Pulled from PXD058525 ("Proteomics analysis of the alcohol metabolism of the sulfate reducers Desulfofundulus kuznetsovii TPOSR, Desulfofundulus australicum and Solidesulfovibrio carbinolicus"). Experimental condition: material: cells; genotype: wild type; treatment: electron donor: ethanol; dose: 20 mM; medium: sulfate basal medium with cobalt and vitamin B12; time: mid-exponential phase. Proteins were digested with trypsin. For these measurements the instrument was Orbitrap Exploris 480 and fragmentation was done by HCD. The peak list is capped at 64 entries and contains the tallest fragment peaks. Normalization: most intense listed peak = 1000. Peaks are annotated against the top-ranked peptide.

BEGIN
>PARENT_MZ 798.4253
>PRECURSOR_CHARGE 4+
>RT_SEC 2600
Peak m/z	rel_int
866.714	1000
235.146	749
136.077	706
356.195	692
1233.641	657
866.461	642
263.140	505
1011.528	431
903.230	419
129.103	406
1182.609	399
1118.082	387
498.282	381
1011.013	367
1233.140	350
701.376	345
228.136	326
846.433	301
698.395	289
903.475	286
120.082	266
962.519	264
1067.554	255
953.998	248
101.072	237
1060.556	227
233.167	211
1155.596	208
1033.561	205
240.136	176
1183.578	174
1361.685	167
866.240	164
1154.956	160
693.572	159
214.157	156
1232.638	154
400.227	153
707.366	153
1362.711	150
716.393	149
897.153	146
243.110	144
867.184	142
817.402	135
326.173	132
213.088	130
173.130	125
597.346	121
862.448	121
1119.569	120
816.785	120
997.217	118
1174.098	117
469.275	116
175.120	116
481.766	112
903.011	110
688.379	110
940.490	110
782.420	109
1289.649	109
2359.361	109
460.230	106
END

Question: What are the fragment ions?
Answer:
175.120	y1 +R
498.282	y4 +VSH
597.346	y5 +V
698.395	y6 +T
400.227	y7^2 +T
962.519	y8 +Y
481.766	y8^2
1033.561	y9 +A
1232.638	y11 +QA
716.393	y13^2 +AK
846.433	y15^2 +EM
1011.013	y18^2 +DTI
1067.554	y19^2 +L
1118.082	y20^2 +T
1182.609	y21^2 +E
1233.140	y22^2 +T
1361.685	y25^2 +GTV
228.136	b2 +LN
356.195	b3 +Q
469.275	b4 +I
782.420	y7-NH3
1174.098	y21-NH3^2
101.072	imm Q
136.077	imm Y
1233.641	y22^2+i

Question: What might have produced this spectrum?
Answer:
1. LNQIGTVTETLDTIEMAKQAAYTTVVSHR, 0.99

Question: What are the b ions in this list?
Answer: b2, b3 and b4.

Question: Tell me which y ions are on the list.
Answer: y1, y4, y5, y6, y7, y8, y9, y11, y13, y15, y18, y19, y20, y21, y22 and y25.